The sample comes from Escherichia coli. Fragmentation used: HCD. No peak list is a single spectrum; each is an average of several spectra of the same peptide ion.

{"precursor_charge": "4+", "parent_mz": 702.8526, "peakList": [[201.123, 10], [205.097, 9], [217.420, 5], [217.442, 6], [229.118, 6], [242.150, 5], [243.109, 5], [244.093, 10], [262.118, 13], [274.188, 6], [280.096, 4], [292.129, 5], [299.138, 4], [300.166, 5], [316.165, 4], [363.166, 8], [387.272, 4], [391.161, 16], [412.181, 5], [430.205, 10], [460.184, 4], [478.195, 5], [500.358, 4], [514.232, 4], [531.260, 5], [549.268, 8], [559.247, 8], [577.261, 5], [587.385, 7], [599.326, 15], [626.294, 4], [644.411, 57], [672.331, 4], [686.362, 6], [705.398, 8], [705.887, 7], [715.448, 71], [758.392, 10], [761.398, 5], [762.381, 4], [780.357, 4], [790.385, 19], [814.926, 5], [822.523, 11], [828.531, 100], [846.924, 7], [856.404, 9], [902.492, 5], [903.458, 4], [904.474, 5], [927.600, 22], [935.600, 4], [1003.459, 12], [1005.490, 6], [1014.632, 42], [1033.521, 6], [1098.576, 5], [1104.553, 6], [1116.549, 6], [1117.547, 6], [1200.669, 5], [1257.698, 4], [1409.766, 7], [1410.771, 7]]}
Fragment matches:
274.19	y2 +VR
1033.52	y9
1104.55	y10 +A
626.29	y11^2 +M(+15.99)
790.39	y15^2
846.92	y16^2 +I
903.46	y17^2 +L
856.40	b8
1003.46	b9 +F
1116.55	b10 +L
758.39	y15-CH4SO^2
814.93	y16-CH4SO^2
1117.55	b10 iso1
Rank 1: ELSHFANGFLIGSALM(+15.99)AHDDLHAAVR
Est. probability: 0.90
Lower-ranked matches: none
Calculated mass: 2807.3813 Da; Protein: Tryptophan biosynthesis protein TrpCF (trpC, P00909); Location: 226-251; Protein's organism: Escherichia coli; Residues the ladder does not order: E1-G8, G12-L15, H18-A24, V25-R26